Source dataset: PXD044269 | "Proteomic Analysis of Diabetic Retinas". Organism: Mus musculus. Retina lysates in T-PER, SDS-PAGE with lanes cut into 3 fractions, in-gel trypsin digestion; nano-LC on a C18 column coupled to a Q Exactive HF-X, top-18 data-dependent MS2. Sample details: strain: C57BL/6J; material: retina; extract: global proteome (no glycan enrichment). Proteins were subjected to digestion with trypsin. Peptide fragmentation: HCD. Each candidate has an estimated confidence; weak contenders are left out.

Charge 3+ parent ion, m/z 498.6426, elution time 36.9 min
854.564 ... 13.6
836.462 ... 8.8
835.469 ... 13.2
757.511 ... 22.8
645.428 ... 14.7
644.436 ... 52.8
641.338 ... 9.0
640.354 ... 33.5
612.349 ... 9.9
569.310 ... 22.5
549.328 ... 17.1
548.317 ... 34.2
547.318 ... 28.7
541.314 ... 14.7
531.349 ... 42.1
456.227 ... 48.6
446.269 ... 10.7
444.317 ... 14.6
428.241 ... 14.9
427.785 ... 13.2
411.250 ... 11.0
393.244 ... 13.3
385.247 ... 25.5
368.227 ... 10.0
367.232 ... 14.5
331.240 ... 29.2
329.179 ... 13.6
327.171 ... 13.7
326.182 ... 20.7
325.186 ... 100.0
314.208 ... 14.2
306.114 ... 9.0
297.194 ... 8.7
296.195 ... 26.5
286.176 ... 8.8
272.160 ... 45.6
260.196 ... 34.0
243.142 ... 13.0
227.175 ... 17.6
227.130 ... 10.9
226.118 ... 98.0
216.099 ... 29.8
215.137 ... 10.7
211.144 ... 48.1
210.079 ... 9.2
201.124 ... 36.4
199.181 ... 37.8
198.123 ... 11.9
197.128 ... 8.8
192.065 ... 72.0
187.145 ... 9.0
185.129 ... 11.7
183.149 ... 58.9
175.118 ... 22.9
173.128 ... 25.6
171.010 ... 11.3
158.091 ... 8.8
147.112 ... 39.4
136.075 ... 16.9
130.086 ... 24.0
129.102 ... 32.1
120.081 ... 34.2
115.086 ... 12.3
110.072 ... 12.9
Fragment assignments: 129.102 -> y1-H2O | 130.086 -> y1-NH3 | 147.112 -> y1 | 198.123 -> a2 | 226.118 -> b2 | 260.196 -> y2 | 272.160 -> int SIA | 297.194 -> a3 | 314.208 -> y3-NH3 | 325.186 -> b3 | 385.247 -> int ISIA | 427.785 -> y8^2+ | 444.317 -> y4 | 456.227 -> b4 | 531.349 -> y5 | 541.314 -> a5 | 569.310 -> b5 | 612.349 -> a6 | 640.354 -> b6 | 644.436 -> y6 | 757.511 -> y7 | 854.564 -> y8
Suggested sequence: PQVMLAPLISIALK
Estimated confidence: firm, 99%
Other candidates: -
Mass error: +0.6 ppm
Matched intensity: 46%
Bonds covered: 11 of 13
Protein: Phosphoglucomutase-1 (Pgm1, Q9D0F9)
Residues: 532-545
Taxon: Mus musculus
Precursor neutral mass: 1492.906 Da
Specificity: one end was not made by the enzyme
Residues whose order the peaks leave open: P1-Q2, I11-A12